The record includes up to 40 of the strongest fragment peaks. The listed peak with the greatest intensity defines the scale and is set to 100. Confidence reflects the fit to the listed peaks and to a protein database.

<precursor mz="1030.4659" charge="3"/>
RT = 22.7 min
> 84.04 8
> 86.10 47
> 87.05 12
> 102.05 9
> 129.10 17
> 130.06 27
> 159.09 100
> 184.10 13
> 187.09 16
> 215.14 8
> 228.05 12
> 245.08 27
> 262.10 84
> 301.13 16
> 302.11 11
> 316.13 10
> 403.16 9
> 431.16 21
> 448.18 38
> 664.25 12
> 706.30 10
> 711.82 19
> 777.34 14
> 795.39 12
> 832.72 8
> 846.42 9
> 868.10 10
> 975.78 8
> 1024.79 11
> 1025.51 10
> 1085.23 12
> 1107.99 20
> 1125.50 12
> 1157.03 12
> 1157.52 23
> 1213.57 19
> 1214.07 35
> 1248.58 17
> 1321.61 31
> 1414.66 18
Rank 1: YKDSTSLDQSPAEIPAHEEDVLSEWNE [90%]
PTMs: none
Elemental formula: C133H197N33O52
Calculated mass: 3088.3785 Da
Precursor mass error: -0.9 ppm
Matched intensity: 73%
Organism: Equus caballus
Order not fixed by the main ion series: Y1-L7, D8-S10, P11-E13, I14-V21, S23-E24, N26-E27
Identified fragments: imm(W) at 159.09; y2 at 262.10; imm(L/I) at 86.10; y3 at 448.18; b22 2+ 13C at 1214.07; b24 2+ at 1321.61; y2-NH3 at 245.08; y3-NH3 at 431.16; b22 2+ at 1213.57; b13 2+ at 711.82; b25 2+ at 1414.66; b23-NH3 2+ at 1248.58; internal-WN at 301.13; y6 at 777.34; y5 at 664.25; imm(N) at 87.05; b21 2+ at 1157.03; b10 at 1125.50; b7 at 795.39; parent-NH3 3+ at 1024.79; internal-EW at 316.13; imm(E) at 102.05; internal-SEW at 403.16; imm(E-H2O) at 84.04

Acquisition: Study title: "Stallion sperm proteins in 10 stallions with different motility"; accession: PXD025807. Sample from Equus caballus. Conditions of this sample: material: spermatozoa; method: reversed-phase UHPLC, positive ESI, Q-TOF, auto MS/MS, label-free. The digesting enzyme was trypsin. Dissociation method: CID.